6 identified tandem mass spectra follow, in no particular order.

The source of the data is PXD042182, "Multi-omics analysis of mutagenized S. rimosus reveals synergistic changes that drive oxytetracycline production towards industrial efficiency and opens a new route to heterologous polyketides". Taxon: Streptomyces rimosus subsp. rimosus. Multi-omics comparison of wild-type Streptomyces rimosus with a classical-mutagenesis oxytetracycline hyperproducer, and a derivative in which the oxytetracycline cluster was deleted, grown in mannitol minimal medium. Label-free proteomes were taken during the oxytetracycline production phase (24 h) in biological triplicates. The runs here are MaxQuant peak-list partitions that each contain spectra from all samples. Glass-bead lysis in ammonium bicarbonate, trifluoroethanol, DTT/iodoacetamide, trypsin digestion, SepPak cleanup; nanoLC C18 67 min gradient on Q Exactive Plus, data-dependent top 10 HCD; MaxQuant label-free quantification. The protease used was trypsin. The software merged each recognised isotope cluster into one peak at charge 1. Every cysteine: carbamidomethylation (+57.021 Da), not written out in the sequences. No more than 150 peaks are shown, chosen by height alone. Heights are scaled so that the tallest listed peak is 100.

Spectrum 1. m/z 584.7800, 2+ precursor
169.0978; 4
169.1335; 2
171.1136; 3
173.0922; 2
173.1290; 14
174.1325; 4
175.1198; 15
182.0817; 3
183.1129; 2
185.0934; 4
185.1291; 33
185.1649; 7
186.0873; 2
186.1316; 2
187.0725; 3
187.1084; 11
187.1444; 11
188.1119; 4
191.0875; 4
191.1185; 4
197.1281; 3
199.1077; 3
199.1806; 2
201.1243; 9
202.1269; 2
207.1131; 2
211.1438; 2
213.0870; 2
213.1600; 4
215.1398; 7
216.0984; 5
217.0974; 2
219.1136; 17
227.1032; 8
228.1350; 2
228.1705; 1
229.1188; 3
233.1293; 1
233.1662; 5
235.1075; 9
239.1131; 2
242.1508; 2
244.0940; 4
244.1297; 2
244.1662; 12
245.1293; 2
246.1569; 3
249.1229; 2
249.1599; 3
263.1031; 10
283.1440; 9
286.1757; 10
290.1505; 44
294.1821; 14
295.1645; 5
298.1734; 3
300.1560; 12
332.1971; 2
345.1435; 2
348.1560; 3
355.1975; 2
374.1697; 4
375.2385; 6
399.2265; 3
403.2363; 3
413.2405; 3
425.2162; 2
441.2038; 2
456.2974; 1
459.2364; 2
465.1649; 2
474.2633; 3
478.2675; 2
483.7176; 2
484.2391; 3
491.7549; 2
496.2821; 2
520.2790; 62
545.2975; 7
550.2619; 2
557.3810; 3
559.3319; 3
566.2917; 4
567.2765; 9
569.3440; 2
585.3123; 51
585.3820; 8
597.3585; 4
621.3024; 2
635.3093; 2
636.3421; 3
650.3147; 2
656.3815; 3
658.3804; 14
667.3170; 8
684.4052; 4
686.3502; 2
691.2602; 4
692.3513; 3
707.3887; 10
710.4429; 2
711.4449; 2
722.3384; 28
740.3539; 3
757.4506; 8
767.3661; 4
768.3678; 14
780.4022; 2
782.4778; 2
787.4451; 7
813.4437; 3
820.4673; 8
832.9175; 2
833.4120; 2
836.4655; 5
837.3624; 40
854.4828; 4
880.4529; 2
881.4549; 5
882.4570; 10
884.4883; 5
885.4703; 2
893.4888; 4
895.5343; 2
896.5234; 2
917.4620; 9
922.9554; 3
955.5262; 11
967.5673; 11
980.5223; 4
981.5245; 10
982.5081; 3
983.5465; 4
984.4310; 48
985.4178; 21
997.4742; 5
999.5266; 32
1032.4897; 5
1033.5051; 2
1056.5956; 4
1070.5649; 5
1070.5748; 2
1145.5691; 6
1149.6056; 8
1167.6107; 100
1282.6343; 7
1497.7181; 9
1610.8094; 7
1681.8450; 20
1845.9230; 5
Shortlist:
1. ALFDSDPEFK (confidence 99%)
Monoisotopic mass: 1167.5448 Da
Bonds covered: 6 of 9
Protein: Arginine--tRNA ligase (argS3, A0ABY3Z4H3)
Measured neutral mass: 1167.545 Da
Identified fragments: 294.1821 [y2 +FK]; 520.2790 [y4 +PE]; 635.3093 [y5 +D]; 722.3384 [y6 +S]; 837.3624 [y7 +D]; 984.4310 [y8 +F]; 185.1291 [b2 +AL]; 332.1971 [b3 +F]; 483.7176 [y8-H2O++]; 374.1697 [PEF internal]; 465.1649 [FDSD internal]; 186.1316 [b2 M+1]

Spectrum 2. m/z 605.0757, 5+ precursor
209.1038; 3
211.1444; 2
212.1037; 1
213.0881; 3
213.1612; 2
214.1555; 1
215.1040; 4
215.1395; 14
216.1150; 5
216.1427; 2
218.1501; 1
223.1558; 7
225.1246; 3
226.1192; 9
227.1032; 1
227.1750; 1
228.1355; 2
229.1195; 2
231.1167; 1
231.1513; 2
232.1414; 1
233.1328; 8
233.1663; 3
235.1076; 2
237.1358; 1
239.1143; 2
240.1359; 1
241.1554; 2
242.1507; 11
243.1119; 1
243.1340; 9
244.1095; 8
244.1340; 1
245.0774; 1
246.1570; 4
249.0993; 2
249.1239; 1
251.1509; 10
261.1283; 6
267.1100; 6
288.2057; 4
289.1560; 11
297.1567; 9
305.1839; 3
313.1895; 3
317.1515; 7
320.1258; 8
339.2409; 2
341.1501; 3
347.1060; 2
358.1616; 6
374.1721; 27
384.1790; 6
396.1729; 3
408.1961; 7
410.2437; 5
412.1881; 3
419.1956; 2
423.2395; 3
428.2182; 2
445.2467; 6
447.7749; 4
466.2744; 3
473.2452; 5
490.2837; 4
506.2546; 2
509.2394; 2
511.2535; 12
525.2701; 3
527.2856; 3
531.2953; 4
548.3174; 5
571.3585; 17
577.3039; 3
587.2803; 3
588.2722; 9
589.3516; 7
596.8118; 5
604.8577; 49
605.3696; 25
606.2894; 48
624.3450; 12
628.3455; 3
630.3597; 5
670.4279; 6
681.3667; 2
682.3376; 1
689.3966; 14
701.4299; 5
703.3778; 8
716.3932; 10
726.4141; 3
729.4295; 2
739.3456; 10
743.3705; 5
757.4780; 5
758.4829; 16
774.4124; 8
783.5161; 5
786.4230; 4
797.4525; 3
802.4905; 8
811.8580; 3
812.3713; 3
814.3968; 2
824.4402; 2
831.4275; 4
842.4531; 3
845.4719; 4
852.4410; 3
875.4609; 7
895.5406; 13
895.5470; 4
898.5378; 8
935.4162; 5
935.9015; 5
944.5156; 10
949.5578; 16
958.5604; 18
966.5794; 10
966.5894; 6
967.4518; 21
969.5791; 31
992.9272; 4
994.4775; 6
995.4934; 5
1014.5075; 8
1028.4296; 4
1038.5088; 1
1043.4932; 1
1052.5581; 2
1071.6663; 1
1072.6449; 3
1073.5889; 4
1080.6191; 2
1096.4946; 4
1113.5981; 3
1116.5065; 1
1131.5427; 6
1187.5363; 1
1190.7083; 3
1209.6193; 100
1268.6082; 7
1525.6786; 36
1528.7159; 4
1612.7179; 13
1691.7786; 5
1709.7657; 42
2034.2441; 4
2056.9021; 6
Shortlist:
1. VDPQALVGWADCPSPCHHYDHQYLR (confidence 99%)
Monoisotopic mass: 3020.3446 Da
Bonds covered: 15 of 24
Protein: Ser or Arg-related nuclear matrix protein (SRIMR7_12400, A0ABY3YZN4)
Measured neutral mass: 3020.342 Da
Identified fragments: 288.2057 [y2 +LR]; 716.3932 [y5 +HQY]; 831.4275 [y6 +D]; 994.4775 [y7 +Y]; 1131.5427 [y8 +H]; 1268.6082 [y9 +H]; 1525.6786 [y11 +PC]; 509.2394 [y11+++]; 1612.7179 [y12 +S]; 1709.7657 [y13 +P]; 935.4162 [y14++ +C]; 992.9272 [y15++ +D]; 1028.4296 [y16++ +A]; 215.1040 [b2 +VD]; 511.2535 [b5 +PQA]; 624.3450 [b6 +L]; 814.3968 [y6-NH3]; 1691.7786 [y13-H2O]

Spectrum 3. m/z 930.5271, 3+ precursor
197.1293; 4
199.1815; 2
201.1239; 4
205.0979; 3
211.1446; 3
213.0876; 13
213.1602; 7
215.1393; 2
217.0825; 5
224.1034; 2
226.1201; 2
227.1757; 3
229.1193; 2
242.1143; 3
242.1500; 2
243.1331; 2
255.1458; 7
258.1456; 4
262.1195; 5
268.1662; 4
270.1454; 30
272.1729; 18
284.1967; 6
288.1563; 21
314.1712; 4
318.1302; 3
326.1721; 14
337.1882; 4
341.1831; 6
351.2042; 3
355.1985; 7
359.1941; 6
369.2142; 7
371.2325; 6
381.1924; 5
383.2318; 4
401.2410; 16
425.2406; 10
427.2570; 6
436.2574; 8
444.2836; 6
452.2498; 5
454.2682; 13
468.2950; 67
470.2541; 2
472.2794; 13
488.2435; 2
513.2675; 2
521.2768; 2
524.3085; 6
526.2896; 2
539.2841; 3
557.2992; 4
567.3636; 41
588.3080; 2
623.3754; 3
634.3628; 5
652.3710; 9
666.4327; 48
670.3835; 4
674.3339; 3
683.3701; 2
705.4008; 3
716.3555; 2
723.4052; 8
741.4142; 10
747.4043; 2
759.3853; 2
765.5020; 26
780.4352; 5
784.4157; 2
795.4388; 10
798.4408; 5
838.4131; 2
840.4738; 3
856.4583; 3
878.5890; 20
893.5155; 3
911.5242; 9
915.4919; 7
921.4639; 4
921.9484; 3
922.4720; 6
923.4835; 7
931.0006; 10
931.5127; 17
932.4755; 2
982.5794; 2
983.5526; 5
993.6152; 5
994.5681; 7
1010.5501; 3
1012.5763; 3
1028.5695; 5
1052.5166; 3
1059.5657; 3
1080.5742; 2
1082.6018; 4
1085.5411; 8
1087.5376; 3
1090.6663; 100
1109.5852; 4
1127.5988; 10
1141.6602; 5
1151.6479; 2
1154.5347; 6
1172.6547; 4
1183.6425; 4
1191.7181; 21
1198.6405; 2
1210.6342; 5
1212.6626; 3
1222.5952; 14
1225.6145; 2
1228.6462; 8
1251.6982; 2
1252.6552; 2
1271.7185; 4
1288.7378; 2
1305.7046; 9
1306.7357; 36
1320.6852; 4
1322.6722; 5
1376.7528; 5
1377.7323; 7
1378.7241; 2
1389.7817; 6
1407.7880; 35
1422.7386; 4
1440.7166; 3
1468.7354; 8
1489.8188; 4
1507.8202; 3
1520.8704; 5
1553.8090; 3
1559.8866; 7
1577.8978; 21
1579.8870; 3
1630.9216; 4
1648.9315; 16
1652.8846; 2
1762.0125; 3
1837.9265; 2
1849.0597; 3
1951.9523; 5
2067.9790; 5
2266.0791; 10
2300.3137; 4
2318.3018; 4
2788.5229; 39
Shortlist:
1. STVLAPLGTTSLAGLTDTPDLVVVPVPR (confidence 99%)
Monoisotopic mass: 2788.5586 Da
Bonds covered: 19 of 27
Protein: Phenolphthiocerol synthesis polyketide synthase type I Pks15/1 (SRIMR7_01755, A0ABY3YSW9)
Measured neutral mass: 2788.559 Da
Identified fragments: 272.1729 [y2 +PR]; 468.2950 [y4 +PV]; 567.3636 [y5 +V]; 666.4327 [y6 +V]; 765.5020 [y7 +V]; 878.5890 [y8 +L]; 993.6152 [y9 +D]; 1090.6663 [y10 +P]; 1191.7181 [y11 +T]; 1306.7357 [y12 +D]; 1407.7880 [y13 +T]; 1520.8704 [y14 +L]; 1577.8978 [y15 +G]; 1648.9315 [y16 +A]; 1762.0125 [y17 +L]; 1849.0597 [y18 +S]; 2318.3018 [y23]; 288.1563 [b3 +STV]; 401.2410 [b4 +L]; 472.2794 [b5 +A]; 1028.5695 [b11]; 1141.6602 [b12 +L]; 255.1458 [y2-NH3]; 1288.7378 [y12-H2O]; 1389.7817 [y13-H2O]; 1559.8866 [y15-H2O]; 1630.9216 [y16-H2O]; 2300.3137 [y23-H2O]; 270.1454 [b3-H2O]; 383.2318 [b4-H2O]; 454.2682 [b5-H2O]; 1010.5501 [b11-H2O]; 444.2836 [a5]; 197.1293 [VP internal]; 201.1239 [TV internal]; 211.1446 [PL internal]; 213.0876 [PD internal]; 213.1602 [VL internal]; 215.1393 [LT internal]; 217.0825 [TD internal]; 229.1193 [DL internal]; 242.1500 [LAG internal]; 268.1662 [PLG internal]; 284.1967 [VLA internal]; 318.1302 [TDT internal]; 326.1721 [PDL internal]; 369.2142 [PLGT internal]; 425.2406 [PDLV internal]; 427.2570 [DLVV internal]; 524.3085 [PDLVV internal]; 557.2992 [PLGTTS internal]; 623.3754 [PDLVVV internal]

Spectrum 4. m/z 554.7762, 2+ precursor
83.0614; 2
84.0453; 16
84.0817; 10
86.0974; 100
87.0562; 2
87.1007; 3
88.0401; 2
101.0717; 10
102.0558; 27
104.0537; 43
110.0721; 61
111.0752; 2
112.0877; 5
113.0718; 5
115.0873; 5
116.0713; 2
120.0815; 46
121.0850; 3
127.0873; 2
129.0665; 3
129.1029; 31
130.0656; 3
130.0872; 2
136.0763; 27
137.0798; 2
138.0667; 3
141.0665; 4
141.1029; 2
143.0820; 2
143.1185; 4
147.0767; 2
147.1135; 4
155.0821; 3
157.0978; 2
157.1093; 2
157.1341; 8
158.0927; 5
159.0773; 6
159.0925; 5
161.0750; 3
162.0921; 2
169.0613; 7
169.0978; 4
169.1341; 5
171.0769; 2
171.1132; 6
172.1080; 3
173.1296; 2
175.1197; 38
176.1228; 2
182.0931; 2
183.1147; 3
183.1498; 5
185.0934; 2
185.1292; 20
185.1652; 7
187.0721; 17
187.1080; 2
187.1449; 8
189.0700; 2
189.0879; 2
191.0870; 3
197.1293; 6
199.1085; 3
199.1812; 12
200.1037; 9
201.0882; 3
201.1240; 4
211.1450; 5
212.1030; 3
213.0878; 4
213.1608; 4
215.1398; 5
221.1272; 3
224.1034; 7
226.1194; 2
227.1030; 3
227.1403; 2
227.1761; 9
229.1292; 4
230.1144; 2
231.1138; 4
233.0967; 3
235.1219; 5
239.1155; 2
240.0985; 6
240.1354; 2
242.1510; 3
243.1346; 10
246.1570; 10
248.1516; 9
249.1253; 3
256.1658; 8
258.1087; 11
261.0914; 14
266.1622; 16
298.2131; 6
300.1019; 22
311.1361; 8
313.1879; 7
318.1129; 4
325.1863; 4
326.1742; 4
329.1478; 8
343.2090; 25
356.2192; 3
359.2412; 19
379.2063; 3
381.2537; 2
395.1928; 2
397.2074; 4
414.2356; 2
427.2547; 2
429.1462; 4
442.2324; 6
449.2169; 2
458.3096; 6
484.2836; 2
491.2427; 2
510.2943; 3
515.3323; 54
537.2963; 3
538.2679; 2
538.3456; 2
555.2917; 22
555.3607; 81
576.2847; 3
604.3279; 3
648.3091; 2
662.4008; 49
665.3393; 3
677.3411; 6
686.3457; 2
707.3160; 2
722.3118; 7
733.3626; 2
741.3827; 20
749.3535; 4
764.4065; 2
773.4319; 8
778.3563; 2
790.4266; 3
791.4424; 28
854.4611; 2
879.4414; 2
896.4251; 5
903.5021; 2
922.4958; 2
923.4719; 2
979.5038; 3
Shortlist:
1. EGMEFGVLAR (confidence 99%)
Monoisotopic mass: 1107.5383 Da
Bonds covered: 9 of 9
Protein: tetrahydrofolate synthase (fgs, A0ABY3Z699)
Measured neutral mass: 1107.538 Da
Identified fragments: 175.1197 [y1 +R]; 246.1570 [y2 +A]; 359.2412 [y3 +L]; 458.3096 [y4 +V]; 515.3323 [y5 +G]; 662.4008 [y6 +F]; 791.4424 [y7 +E]; 979.5038 [y9 +GM]; 187.0721 [b2 +EG]; 318.1129 [b3 +M]; 157.1093 [y1-H2O]; 158.0927 [y1-NH3]; 229.1292 [y2-NH3]; 773.4319 [y7-H2O]; 169.0613 [b2-H2O]; 300.1019 [b3-H2O]; 429.1462 [b4-H2O]; 102.0558 [a1]; 159.0773 [a2]; 129.1029 [GV-CO internal]; 157.0978 [GV internal]; 157.1341 [LA-CO internal]; 161.0750 [GM-CO internal]; 185.1292 [LA internal]; 185.1652 [VL-CO internal]; 189.0700 [GM internal]; 213.1608 [VL internal]; 233.0967 [ME-CO internal]; 261.0914 [ME internal]; 84.0453 [imm E-H2O]; 86.0974 [imm L/I]; 104.0537 [imm M]; 112.0877 [imm R-NH3]; 120.0815 [imm F]; 87.1007 [imm L/I M+1]; 121.0850 [imm F M+1]; 176.1228 [y1 M+1]

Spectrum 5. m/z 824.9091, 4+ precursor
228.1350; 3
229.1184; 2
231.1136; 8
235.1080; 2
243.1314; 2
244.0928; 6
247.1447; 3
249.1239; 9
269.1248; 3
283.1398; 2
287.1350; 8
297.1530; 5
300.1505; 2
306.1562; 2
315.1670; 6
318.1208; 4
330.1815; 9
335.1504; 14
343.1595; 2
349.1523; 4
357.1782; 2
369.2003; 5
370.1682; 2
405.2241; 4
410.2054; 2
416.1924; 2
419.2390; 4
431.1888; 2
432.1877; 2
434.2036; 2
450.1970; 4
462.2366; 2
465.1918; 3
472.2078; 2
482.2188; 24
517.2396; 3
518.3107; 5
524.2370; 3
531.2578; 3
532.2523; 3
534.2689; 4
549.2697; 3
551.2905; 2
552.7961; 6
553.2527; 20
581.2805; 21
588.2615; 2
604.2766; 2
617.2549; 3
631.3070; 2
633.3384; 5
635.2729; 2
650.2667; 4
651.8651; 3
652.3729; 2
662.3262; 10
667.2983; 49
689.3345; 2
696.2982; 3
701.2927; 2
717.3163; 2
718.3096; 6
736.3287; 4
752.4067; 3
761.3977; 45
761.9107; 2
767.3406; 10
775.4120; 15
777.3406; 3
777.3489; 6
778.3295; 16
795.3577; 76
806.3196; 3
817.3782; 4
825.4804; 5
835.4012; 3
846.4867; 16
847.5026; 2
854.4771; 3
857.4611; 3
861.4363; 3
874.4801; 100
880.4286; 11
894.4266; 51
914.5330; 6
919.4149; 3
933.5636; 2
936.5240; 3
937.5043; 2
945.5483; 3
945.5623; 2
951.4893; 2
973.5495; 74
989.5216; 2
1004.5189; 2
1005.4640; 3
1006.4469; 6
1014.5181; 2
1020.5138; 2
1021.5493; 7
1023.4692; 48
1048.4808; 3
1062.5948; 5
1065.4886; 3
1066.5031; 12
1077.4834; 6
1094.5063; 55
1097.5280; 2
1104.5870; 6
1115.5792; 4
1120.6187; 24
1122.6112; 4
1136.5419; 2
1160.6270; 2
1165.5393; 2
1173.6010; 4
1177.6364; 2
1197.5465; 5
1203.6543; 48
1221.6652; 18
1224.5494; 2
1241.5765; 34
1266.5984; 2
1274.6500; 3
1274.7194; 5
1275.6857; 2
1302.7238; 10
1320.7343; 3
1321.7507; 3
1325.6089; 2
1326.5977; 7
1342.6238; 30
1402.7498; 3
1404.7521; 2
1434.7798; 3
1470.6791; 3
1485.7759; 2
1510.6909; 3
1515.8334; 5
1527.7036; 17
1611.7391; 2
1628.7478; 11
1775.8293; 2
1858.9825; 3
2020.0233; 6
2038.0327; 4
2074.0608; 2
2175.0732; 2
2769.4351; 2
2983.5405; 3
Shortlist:
1. VPAHIDQIVFTVNSFTGQTFAEVQNAFCR (confidence 99%)
Monoisotopic mass: 3295.6084 Da
Bonds covered: 24 of 28
Protein: Stress response protein SCP2 (yceC1, A0ABY3YVC0)
Measured neutral mass: 3295.607 Da
Identified fragments: 335.1504 [y2 +CR]; 482.2188 [y3 +F]; 553.2527 [y4 +A]; 667.2983 [y5 +N]; 795.3577 [y6 +Q]; 894.4266 [y7 +V]; 1023.4692 [y8 +E]; 1094.5063 [y9 +A]; 1241.5765 [y10 +F]; 1342.6238 [y11 +T]; 1470.6791 [y12 +Q]; 1527.7036 [y13 +G]; 1628.7478 [y14 +T]; 1775.8293 [y15 +F]; 405.2241 [b4]; 518.3107 [b5 +I]; 633.3384 [b6 +D]; 761.3977 [b7 +Q]; 874.4801 [b8 +I]; 973.5495 [b9 +V]; 1120.6187 [b10 +F]; 1221.6652 [b11 +T]; 1320.7343 [b12 +V]; 1434.7798 [b13 +N]; 318.1208 [y2-NH3]; 465.1918 [y3-NH3]; 650.2667 [y5-NH3]; 778.3295 [y6-NH3]; 1005.4640 [y8-H2O]; 1006.4469 [y8-NH3]; 1077.4834 [y9-NH3]; 1224.5494 [y10-NH3]; 1325.6089 [y11-NH3]; 1611.7391 [y14-NH3]; 857.4611 [b8-NH3]; 1203.6543 [b11-H2O]; 1302.7238 [b12-H2O]; 651.8651 [b12-H2O++]; 752.4067 [b14-H2O++]; 2038.0327 [b19-H2O]; 846.4867 [a8]; 945.5483 [a9]; 228.1350 [VQ internal]; 229.1184 [ID internal]; 231.1136 [FT-H2O internal]; 235.1080 [SF internal]; 244.0928 [DQ internal]; 247.1447 [VF internal]; 249.1239 [FT internal]; 269.1248 [TGQ-H2O internal]; 287.1350 [TGQ internal]; 306.1562 [PAH internal]; 315.1670 [TVN internal]; 349.1523 [NSF internal]; 357.1782 [IDQ internal]; 419.2390 [PAHI internal]; 434.2036 [FTGQ internal]; 450.1970 [NSFT internal]; 462.2366 [FTVN internal]; 534.2689 [PAHID internal]; 662.3262 [PAHIDQ internal]; 652.3729 [b12-H2O++ M+1]

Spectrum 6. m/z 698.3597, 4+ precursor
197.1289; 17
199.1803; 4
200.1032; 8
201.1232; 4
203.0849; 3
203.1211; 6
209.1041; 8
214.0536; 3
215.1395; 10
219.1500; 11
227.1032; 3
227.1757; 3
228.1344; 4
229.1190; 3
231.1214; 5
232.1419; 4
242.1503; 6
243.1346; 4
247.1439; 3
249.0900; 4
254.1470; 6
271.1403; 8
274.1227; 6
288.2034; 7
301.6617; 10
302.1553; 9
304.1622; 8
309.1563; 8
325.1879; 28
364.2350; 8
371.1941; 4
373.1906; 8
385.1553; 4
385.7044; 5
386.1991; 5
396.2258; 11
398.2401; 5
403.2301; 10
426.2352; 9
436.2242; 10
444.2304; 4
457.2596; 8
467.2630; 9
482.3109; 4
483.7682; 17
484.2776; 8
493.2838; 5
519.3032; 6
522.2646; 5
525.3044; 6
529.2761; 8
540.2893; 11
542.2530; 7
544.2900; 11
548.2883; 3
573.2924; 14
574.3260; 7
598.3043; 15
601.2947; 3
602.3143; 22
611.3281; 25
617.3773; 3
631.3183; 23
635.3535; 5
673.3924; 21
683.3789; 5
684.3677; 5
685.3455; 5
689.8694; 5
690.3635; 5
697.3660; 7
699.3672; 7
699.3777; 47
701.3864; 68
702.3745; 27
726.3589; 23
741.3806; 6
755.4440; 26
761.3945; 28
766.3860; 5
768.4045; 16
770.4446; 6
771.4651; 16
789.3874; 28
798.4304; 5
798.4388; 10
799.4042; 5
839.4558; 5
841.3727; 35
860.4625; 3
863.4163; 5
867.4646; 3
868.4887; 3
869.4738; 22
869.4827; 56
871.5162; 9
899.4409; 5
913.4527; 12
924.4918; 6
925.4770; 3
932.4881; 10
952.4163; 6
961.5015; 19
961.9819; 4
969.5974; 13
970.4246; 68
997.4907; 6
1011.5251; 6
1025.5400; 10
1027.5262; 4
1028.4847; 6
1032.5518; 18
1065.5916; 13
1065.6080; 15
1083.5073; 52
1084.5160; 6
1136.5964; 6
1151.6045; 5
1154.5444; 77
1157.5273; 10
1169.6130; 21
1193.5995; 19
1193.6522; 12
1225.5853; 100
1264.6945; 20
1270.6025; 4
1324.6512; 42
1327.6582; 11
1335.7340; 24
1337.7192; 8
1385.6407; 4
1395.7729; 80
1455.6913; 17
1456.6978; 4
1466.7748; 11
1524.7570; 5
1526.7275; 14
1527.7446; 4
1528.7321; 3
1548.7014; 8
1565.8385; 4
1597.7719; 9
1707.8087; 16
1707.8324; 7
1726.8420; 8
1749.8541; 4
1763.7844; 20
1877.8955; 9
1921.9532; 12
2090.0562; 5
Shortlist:
1. KHAGHAVPAPVQAAMVAALEDDAHVER (confidence 99%)
Monoisotopic mass: 2789.4031 Da
Bonds covered: 20 of 26
Protein: LL-diaminopimelate aminotransferase (dapL1, A0ABY3YSN7)
Measured neutral mass: 2789.410 Da
Identified fragments: 304.1622 [y2 +ER]; 403.2301 [y3 +V]; 540.2893 [y4 +H]; 611.3281 [y5 +A]; 726.3589 [y6 +D]; 841.3727 [y7 +D]; 970.4246 [y8 +E]; 1083.5073 [y9 +L]; 542.2530 [y9++]; 1154.5444 [y10 +A]; 1225.5853 [y11 +A]; 1324.6512 [y12 +V]; 1455.6913 [y13 +M]; 1526.7275 [y14 +A]; 1597.7719 [y15 +A]; 863.4163 [y16++ +Q]; 1921.9532 [y18 +PV]; 2090.0562 [y20 +PA]; 602.3143 [b6]; 301.6617 [b6++]; 701.3864 [b7 +V]; 798.4388 [b8 +P]; 869.4738 [b9 +A]; 483.7682 [b10++ +P]; 1065.5916 [b11 +V]; 1193.6522 [b12 +Q]; 1264.6945 [b13 +A]; 1335.7340 [b14 +A]; 1466.7748 [b15 +M]; 1565.8385 [b16 +V]; 952.4163 [y8-H2O]; 1707.8087 [y16-H2O]; 683.3789 [b7-H2O]; 426.2352 [b9-H2O++]; 574.3260 [a6]; 673.3924 [a7]; 770.4446 [a8]; 197.1289 [VP internal]; 200.1032 [QA internal]; 201.1232 [VE-CO internal]; 203.0849 [AM internal]; 209.1041 [HA internal]; 215.1395 [LE-CO internal]; 228.1344 [VQ internal]; 229.1190 [VE internal]; 242.1503 [VAA internal]; 243.1346 [LE internal]; 271.1403 [QAA internal]; 274.1227 [AAM internal]; 302.1553 [AMV internal]; 325.1879 [PVQ internal]; 373.1906 [AAMV internal]; 396.2258 [APVQ internal]; 467.2630 [PVQAA internal]; 598.3043 [PVQAAM internal]; 1084.5160 [y9 M+1]; 1456.6978 [y13 M+1]